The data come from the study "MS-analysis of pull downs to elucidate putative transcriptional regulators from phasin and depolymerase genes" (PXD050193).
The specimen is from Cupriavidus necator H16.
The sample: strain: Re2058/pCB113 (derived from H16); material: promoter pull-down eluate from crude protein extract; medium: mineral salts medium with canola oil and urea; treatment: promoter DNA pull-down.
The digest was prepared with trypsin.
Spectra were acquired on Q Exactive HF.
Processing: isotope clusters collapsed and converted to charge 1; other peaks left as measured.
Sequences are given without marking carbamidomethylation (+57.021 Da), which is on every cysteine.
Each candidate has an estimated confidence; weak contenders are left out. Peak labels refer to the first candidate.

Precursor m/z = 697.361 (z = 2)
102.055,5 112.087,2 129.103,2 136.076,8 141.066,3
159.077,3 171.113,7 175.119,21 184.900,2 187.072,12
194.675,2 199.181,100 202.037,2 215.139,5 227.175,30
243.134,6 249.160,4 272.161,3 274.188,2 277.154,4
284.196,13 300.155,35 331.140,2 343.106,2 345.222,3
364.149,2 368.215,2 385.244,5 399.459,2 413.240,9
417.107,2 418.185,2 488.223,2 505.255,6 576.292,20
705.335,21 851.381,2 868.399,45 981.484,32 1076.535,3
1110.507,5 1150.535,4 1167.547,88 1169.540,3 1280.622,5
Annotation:
  175.12 y1 +R
  274.19 y2 +V
  345.22 y3 +A
  505.26 y4 +C
  576.29 y5 +A
  705.34 y6 +E
  868.40 y7 +Y
  981.48 y8 +L
  1167.55 y10 +GE
  1280.62 y11 +I
  227.18 b2 +LI
  284.20 b3 +G
  413.24 b4 +E
  199.18 a2
  385.24 a4
  159.08 int(GE-CO)
  171.11 int(IG)
  187.07 int(GE)
  215.14 int(EL-CO)
  243.13 int(EL)
  249.16 int(LY-CO)
  277.15 int(LY)
  300.16 int(IGE)
  364.15 int(YEA)
  102.06 immonium E
  112.09 immonium R-NH3
  136.08 immonium Y
Peptide call: LIGELYEACAVR
Probability: 0.99
Formula: C61H100N16O19S
Monoisotopic mass: 1392.7071 Da
Neutral mass: 1392.707 Da
Order taken from the database: none